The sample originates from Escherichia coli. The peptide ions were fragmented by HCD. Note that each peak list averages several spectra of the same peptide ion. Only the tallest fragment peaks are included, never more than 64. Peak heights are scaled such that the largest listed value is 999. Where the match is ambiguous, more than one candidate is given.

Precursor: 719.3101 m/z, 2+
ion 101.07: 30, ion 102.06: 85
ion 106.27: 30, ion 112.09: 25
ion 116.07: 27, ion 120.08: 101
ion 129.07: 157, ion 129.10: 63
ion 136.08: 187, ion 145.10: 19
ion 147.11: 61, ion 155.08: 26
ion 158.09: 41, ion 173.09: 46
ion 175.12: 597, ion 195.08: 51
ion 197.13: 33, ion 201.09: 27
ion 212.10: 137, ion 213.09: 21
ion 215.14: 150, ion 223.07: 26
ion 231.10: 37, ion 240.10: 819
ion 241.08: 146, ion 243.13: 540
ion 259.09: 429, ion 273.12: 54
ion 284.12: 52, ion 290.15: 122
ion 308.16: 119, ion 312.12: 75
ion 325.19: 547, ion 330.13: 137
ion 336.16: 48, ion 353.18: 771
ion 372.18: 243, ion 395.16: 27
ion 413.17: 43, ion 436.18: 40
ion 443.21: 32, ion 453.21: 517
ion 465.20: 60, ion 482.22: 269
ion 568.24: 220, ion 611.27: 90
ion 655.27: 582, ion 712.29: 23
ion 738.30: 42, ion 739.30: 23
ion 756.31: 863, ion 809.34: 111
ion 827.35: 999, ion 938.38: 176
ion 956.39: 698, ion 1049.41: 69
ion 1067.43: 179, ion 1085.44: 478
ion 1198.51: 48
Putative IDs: {"Q(-17.03)QIEEATSDYDR": "99%"}
Bond coverage: 10 of 11
Taxon: Escherichia coli
Residues whose order the peaks leave open: Q1-Q2
Identified fragments:
mz,ion
101.07,imm Q
102.06,imm E
112.09,imm R-NH3
136.08,imm Y
145.10,int AT-CO
155.08,int AT-H2O
158.09,y1-NH3
173.09,int AT
175.12,y1
201.09,int EA
212.10,a2
215.14,int IE-CO
223.07,b2-NH3
231.10,int EE-CO
240.10,b2
241.08,int EE-H2O
243.13,int IE
259.09,int EE
273.12,y2-NH3
290.15,y2
312.12,int EEA-H2O
325.19,a3
330.13,int EEA
336.16,b3-NH3
353.18,b3
372.18,int IEE
436.18,y3-NH3
443.21,int IEEA
453.21,y3
465.20,b4-NH3
482.22,b4
568.24,y4
611.27,b5
655.27,y5
738.30,y6-H2O
739.30,y6-H2O isotope
756.31,y6
809.34,y7-H2O
827.35,y7
938.38,y8-H2O
956.39,y8
1067.43,y9-H2O
1085.44,y9
1198.51,y10